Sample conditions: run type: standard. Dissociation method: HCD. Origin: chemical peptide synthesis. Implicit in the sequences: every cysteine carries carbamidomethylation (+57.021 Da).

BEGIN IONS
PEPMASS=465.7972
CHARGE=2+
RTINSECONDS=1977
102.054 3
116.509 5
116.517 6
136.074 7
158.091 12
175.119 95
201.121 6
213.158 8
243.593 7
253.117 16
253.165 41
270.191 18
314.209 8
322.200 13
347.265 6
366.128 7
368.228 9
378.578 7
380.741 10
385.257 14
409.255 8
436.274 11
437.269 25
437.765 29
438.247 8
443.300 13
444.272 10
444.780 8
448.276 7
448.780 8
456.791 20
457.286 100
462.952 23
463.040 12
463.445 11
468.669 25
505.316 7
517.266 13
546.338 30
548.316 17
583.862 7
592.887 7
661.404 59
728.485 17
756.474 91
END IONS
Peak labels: 136.074 is imm Y | 158.091 is y1-NH3 | 175.119 is y1 | 253.165 is b2-NH3 | 270.191 is b2 | 322.200 is b5 2+ | 368.228 is y3-NH3 | 385.257 is y3 | 409.255 is y6 2+ | 456.791 is parent-H2O 2+ | 457.286 is parent-NH3 2+ | 546.338 is b4 | 548.316 is y4 | 661.404 is y5 | 728.485 is a6 | 756.474 is b6
Best hit: LRIYPLR
How sure: 99%
Runners-up: none close
PTMs: none
Explained intensity: 64%
Backbone bonds with an ion: 6 of 6
Measured neutral mass: 929.580 Da
Residues whose order the peaks leave open: none